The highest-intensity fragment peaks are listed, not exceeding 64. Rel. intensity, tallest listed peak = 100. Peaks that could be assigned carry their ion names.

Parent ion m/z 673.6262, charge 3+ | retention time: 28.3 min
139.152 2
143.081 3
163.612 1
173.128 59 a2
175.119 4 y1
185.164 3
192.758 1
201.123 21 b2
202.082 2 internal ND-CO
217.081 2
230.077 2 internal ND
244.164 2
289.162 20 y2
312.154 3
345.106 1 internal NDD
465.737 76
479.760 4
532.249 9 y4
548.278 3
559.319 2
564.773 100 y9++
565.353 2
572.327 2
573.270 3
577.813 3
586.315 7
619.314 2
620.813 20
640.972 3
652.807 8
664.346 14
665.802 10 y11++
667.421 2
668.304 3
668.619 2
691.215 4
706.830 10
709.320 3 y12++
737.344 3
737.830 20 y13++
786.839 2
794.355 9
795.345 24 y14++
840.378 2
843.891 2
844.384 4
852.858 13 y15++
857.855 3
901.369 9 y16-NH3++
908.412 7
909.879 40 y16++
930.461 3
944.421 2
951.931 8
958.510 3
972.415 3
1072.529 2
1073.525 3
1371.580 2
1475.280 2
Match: SLNDDGSSDPRDIDQDNR
Estimated probability: 99%
Modified residues: none | Elemental formula: C77H123N27O37 | Calculated mass: 2017.8573 Da | Cleavages seen: 10 of 17 | From protein: Atrophin-1 (ATN1, P54259) | Neutral mass: 2017.857 Da

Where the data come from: Source species: Homo sapiens. The sample: strain: U2OS; treatment: untreated; time: 0 h; extract: His10-SUMO-2 conjugate purification (denaturing). Protein digestion was performed with trypsin. Fragment ions were generated by HCD.